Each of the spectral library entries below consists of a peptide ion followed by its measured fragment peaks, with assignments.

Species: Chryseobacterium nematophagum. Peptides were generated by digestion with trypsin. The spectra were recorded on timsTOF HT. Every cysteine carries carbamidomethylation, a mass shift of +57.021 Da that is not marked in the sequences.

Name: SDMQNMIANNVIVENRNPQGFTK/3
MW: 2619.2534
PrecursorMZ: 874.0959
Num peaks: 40
334.106 2 b3
462.166 7 b4
559.184 6 b5-NH3
576.211 8 b5
631.248 3
645.339 3 y11++
689.241 1 b6-H2O
690.223 9 b6-NH3
701.878 2 y12++
707.251 15 b6
792.339 2 a7
803.309 3 b7-NH3
803.313 3
807.742 2
820.333 9 b7
868.086 5 precursor-H2O+++
891.375 3 b8
900.994 1
1190.601 3 y10
1289.664 5 y11
1403.759 2
1615.857 4 y14
1729.904 12 y15
1783.924 1 y16-NH3
1800.941 53 y16
1803.956 5
1810.927 1
1914.025 53 y17
2045.067 22 y18
2142.087 2 y19-NH3
2159.108 40 y19
2269.144 5 y20-H2O
2272.163 1
2287.165 22 y20
2291.164 2
2400.181 5 y21-H2O
2418.215 15 y21
2585.225 2
2616.333 2
2620.268 100 precursor
Confidence: 0.99

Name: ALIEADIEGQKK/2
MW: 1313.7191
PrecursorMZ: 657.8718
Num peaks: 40
243.134 3 int IE
275.208 1 y2
298.213 6 b3
314.170 2 int IEA
356.217 2 int LIE
383.193 1
385.211 4
386.239 2 y3-NH3
399.258 1 a4
427.254 6 b4
429.198 5 int IEAD
460.288 12 y4
461.283 1
470.298 2 a5
498.292 2 b5
558.244 1
571.320 3 y5-H2O
589.331 18 y5
613.320 7 b6
614.282 3
648.866 2 precursor-H2O++
702.416 23 y6
743.312 1
743.326 2
800.415 2 y7-NH3
800.423 2
817.443 38 y7
856.405 2
870.468 3 y8-H2O
871.421 1
888.480 68 y8
999.513 17 y9-H2O
1017.524 95 y9
1094.589 5
1111.597 3
1112.581 2
1130.608 80 y10
1243.690 11 y11
1297.714 2
1314.729 100 precursor
Confidence: 0.99